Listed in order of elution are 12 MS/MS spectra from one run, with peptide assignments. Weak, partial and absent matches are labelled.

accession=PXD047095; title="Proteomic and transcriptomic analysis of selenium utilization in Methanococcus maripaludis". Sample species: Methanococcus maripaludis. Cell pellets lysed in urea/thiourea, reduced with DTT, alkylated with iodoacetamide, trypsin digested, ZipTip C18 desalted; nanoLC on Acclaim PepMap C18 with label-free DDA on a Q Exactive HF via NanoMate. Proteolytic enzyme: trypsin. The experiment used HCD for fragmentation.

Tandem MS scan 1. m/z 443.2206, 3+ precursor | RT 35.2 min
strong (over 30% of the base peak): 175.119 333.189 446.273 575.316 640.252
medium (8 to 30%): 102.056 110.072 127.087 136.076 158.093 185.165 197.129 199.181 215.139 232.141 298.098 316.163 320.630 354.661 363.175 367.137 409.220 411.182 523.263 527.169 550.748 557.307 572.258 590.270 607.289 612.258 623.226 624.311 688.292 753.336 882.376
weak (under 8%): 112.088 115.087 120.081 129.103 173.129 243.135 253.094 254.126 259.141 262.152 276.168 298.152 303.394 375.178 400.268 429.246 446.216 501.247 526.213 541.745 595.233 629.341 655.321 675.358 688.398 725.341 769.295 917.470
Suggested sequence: IC[Carbamidomethyl]HN[Deamidated]NLEIGTR - 0.65; or IC[Carbamidomethyl]HNN[Deamidated]LEIGTR - 0.30
Positional isomers that this scan does not fully resolve.
Assigned peaks (first sequence):
446.27	y4
333.19	y3
575.32	y5
640.25	b5
175.12	y1
102.06	E immonium
557.31	y5-H2O
110.07	H immonium
753.34	b6
298.10	internal-C[Carbamidomethyl]H
158.09	y1-NH3
411.18	b3
320.63	b5++
527.17	internal-C[Carbamidomethyl]HN[Deamidated]N
882.38	b7
316.16	y3-NH3
215.14	internal-LE-CO
623.23	b5-NH3
367.14	internal-HN[Deamidated]N
612.26	a5
243.14	internal-LE
688.40	y6
917.47	y8
429.25	y4-NH3
276.17	y2
253.09	internal-HN[Deamidated]
526.21	b4
725.34	a6
259.14	y2-NH3
112.09	R-NH3 immonium

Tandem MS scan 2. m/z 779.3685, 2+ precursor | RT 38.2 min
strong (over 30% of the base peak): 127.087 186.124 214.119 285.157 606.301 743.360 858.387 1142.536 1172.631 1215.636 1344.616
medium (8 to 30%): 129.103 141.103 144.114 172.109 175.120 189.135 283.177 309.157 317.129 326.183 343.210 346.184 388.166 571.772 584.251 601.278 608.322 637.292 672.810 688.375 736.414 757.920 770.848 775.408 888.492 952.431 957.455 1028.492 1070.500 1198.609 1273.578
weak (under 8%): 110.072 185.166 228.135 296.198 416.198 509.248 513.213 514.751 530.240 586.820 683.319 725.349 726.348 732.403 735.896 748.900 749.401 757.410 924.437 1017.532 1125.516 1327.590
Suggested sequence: [Carbamidomethyl]-GVAMNAVDHPYGGGR - 0.50
Assigned peaks:
743.36	y7
606.30	y6
186.12	a2
285.16	b3
214.12	b2
1344.62	y13
858.39	y8
1142.54	y11
957.46	y9
672.81	y13++
1028.49	y10
175.12	y1
1273.58	y12
346.18	y4
601.28	b6
637.29	y12++
317.13	internal-AMN
584.25	b6-NH3
770.85	prec-NH3++
571.77	y11++
952.43	b9
388.17	internal-AMNA
513.21	b5-NH3
509.25	y5
416.20	b4
530.24	b5
514.75	y10++
1125.52	y11-NH3
110.07	H immonium
924.44	a9
1327.59	y13-NH3
683.32	b7-NH3

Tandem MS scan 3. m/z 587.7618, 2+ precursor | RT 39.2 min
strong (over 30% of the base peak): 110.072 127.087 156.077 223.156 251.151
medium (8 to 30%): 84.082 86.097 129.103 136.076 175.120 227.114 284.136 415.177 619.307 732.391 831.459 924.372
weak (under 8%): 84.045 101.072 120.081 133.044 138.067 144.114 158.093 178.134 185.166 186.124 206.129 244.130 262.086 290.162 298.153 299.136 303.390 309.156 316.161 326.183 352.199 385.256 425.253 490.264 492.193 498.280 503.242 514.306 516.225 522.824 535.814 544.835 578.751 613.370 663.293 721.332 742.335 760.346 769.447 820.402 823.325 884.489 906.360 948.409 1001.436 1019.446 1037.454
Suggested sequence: HLTC[Carbamidomethyl]FTMGAH - 0.99
Assigned peaks:
110.07	H immonium
156.08	y1
223.16	a2
251.15	b2
86.10	L/I immonium
924.37	y8
284.14	y3
227.11	y2
415.18	y4
516.23	y5
262.09	internal-TC[Carbamidomethyl]
1037.45	y9
138.07	y1-H2O
133.04	C(cam) immonium
1019.45	b9
823.33	y7
120.08	F immonium
352.20	b3
663.29	y6
948.41	b8
742.34	b6-H2O
906.36	y8-H2O
1001.44	b9-H2O
578.75	prec-H2O++
760.35	b6

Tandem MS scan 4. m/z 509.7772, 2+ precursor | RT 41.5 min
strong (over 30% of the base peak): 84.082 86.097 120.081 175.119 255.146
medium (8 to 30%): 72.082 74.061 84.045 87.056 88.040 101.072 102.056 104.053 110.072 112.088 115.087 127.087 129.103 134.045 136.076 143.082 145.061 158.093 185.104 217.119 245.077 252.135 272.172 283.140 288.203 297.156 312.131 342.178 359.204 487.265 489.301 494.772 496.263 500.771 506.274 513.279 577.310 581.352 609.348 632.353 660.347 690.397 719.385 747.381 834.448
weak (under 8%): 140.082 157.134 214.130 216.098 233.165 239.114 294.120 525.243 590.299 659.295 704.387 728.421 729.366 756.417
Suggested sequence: [Formyl]-RGSLAFSPR - 0.85
Assigned peaks:
86.10	L/I immonium
120.08	F immonium
175.12	y1
255.15	y2-NH3
500.77	prec-H2O++
577.31	y5
747.38	b7
185.10	b1
506.27	y4
145.06	internal-GS
112.09	R-NH3 immonium
719.39	a7
660.35	b6
272.17	y2
513.28	b5
834.45	y8
312.13	b3-NH3
158.09	y1-NH3
690.40	y6
342.18	y3-NH3
359.20	y3
632.35	a6
729.37	b7-H2O
214.13	a2

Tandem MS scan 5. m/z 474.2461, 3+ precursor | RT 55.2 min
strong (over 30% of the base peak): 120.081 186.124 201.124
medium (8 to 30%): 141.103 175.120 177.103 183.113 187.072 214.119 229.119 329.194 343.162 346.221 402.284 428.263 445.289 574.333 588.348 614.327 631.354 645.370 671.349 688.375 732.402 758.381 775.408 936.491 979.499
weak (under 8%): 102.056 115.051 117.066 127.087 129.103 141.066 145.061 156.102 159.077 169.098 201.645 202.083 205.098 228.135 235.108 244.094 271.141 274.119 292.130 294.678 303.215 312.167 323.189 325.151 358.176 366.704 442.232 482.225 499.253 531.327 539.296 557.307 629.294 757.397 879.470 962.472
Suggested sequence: unidentified

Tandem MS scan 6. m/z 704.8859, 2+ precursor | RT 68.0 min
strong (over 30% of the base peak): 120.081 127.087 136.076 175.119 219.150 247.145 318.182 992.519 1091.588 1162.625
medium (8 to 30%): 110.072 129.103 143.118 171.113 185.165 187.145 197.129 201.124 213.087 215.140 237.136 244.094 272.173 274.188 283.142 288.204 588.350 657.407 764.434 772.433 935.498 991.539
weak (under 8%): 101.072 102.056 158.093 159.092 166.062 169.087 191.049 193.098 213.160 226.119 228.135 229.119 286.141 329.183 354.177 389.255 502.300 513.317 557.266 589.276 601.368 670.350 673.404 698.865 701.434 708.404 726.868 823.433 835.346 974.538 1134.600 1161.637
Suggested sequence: FVAVGYN[Deamidated]QQLLR - 0.98
Assigned peaks:
992.52	y8
120.08	F immonium
219.15	a2
247.15	b2
318.18	b3
1162.63	y10
175.12	y1
1091.59	y9
136.08	Y immonium
657.41	y5
143.12	internal-VA-CO
772.43	y6
935.50	y7
288.20	y2
171.11	internal-VA
244.09	internal-N[Deamidated]Q
228.14	internal-AVG
101.07	Q immonium
158.09	y1-NH3

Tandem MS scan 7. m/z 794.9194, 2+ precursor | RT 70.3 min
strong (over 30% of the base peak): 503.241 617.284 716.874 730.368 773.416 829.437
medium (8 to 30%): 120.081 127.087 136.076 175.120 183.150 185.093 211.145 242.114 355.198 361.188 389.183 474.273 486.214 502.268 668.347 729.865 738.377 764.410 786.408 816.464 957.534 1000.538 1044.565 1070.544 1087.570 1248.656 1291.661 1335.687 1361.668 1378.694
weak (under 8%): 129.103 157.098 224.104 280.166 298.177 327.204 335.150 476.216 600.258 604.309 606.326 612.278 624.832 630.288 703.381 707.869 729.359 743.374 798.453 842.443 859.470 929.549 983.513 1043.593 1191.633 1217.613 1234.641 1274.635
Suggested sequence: LPSGFSK[Carbamyl]VLNPAC[Carbamidomethyl]R - 0.90
Assigned peaks:
730.37	y6
503.24	y4
829.44	y7
617.28	y5
1087.57	y9
183.15	a2
1378.69	y12
474.27	a5
175.12	y1
389.18	internal-PSGF
211.15	b2
1070.54	y9-NH3
1361.67	y12-NH3
729.87	y13-NH3++
738.38	y13++
786.41	prec-NH3++
1000.54	y8
242.11	internal-PSG
1291.66	y11
185.09	internal-PS
502.27	b5
120.08	F immonium
355.20	b4
486.21	y4-NH3
298.18	b3
335.15	y2
983.51	y8-NH3
1274.64	y11-NH3
1234.64	y10
707.87	b13++
224.10	internal-PSG-H2O
157.10	internal-PS-CO
476.22	internal-PSGFS
842.44	b8-NH3
600.26	y5-NH3
859.47	b8
1217.61	y10-NH3
743.37	b7-NH3
327.20	a4
280.17	b3-H2O

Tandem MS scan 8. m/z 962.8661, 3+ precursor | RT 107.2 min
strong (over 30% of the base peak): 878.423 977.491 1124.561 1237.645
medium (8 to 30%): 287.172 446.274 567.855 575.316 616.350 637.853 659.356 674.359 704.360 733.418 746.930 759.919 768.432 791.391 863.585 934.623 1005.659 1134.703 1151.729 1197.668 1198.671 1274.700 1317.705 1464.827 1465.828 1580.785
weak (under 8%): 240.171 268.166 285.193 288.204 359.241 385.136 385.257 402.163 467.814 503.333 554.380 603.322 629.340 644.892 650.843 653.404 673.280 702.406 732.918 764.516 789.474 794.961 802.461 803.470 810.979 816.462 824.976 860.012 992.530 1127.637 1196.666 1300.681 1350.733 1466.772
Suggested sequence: LVQSRGQQGIGAAGVLLFAQM[Oxidation]TTGKPLK at M+1 - 0.20; or LVQSRGQQGIGAAGVLLFAQ[Deamidated]M[Oxidation]TTGKPLK - 0.05
The 1 Da shift has two readings: isotope or deamidation.
Assigned peaks (first sequence):
1237.65	y11
759.92	b16-NH3++
768.43	b16++
824.98	b17++
816.46	b17-NH3++
1350.73	y12

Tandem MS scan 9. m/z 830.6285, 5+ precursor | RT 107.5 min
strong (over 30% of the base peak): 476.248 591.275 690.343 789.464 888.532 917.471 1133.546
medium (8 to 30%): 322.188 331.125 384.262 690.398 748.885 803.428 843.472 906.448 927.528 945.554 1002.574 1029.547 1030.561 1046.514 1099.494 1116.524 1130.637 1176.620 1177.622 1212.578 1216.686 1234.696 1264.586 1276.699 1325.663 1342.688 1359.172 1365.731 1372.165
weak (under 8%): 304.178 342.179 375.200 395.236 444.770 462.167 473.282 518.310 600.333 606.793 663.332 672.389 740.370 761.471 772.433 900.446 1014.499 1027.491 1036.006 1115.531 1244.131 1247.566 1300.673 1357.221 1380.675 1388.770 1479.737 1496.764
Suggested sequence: unknown

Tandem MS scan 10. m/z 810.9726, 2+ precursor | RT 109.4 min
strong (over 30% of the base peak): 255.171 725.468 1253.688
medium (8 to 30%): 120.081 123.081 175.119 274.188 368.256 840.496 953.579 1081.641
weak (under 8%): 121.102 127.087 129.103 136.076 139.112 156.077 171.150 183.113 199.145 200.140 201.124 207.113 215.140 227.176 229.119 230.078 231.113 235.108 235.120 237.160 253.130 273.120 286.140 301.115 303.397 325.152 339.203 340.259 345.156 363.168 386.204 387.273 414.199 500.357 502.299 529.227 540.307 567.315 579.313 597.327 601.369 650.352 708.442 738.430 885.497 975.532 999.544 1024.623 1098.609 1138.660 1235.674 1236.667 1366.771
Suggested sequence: [Formyl]-LLLDGGAIDPQLIVR - 0.85
Assigned peaks:
725.47	y6
255.17	b2
1253.69	y12
840.50	y7
953.58	y8
368.26	b3
274.19	y2
175.12	y1
1081.64	y10
1138.66	y11
301.12	internal-DGGA
597.33	b6
227.18	a2
1024.62	y9
387.27	y3
230.08	internal-DGG
237.16	b2-H2O
286.14	internal-LDG
339.20	internal-PQL
229.12	internal-LD
540.31	b5
579.31	b6-H2O
340.26	a3
1236.67	y12-NH3
1235.67	y12-H2O
650.35	b7-H2O
201.12	internal-LD-CO
708.44	y6-NH3
1366.77	y13
500.36	y4

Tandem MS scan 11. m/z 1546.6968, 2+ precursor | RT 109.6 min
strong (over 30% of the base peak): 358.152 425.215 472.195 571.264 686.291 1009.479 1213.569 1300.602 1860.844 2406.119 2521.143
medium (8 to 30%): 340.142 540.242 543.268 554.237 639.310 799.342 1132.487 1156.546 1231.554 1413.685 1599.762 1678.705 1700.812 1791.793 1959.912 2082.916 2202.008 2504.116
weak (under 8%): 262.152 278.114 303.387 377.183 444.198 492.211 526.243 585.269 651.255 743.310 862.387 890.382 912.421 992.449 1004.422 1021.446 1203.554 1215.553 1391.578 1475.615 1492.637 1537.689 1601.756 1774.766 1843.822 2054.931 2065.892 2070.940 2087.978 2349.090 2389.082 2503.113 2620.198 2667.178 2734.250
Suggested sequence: GHYNVN[Deamidated]GFNQVC[Carbamidomethyl]TWISGFPLC[Carbamidomethyl]VDYSR at M+1 - 0.90
Assigned peaks:
1009.48	y8
1300.60	y11
425.22	y3
571.26	b5
2406.12	y20
1860.84	y15
1213.57	y10
358.15	b3
472.20	b4
2521.14	y21
686.29	b6
1413.69	y12
1599.76	y13
1231.55	b11
543.27	a5
799.34	y6
1700.81	y14
1959.91	y16
540.24	y4
1156.55	y9
2082.92	b18
1791.79	b15
639.31	y5
1132.49	b10
340.14	b3-H2O
554.24	b5-NH3
2202.01	y18
2504.12	y21-NH3
1678.71	b14
1004.42	b9
278.11	internal-YN
2734.25	y23
2087.98	y17
1537.69	prec-NH3++
262.15	y2
890.38	b8
912.42	y7
444.20	a4
1203.55	y20++
1391.58	b12
743.31	b7
2620.20	y22
2065.89	b18-NH3
1843.82	y15-NH3
2349.09	y19
2070.94	y17-NH3
992.45	y8-NH3
1492.64	b13
2389.08	y20-NH3
1774.77	b15-NH3
2054.93	a18
2503.11	y21-H2O
1475.62	b13-NH3
377.18	internal-YNV
492.21	internal-YNVN[Deamidated]
862.39	a8
585.27	internal-PLC[Carbamidomethyl]VD
2667.18	b23

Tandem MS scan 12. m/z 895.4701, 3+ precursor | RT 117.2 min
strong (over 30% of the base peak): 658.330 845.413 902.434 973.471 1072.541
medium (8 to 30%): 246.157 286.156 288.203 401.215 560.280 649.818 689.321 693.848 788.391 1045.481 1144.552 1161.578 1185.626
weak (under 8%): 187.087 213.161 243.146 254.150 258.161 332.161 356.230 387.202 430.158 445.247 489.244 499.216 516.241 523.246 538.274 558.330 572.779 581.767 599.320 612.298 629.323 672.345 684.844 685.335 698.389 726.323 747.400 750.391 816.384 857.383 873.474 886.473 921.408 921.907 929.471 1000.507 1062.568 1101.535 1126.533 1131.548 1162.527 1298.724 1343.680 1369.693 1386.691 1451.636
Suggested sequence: GMNSE[Methyl]GIVDKVIELANNLTGEPIEK - 0.15; or GMNSEGIVDK[Methyl]VIELANNLTGEPIEK - 0.15; or GMNSEGIVD[Methyl]KVIELANNLTGEPIEK - 0.05
Positional isomers that this scan does not fully resolve.
Assigned peaks (first sequence):
1185.63	y11
693.85	b13++
1144.55	b11
1045.48	b10
629.32	b12++
1386.69	b13
685.34	b13-NH3++
672.35	y6
572.78	b11++
387.20	y7++
684.84	b13-H2O++
1126.53	b11-H2O
750.39	b14++
1000.51	y9
523.25	b10++
886.47	y8
1369.69	b13-NH3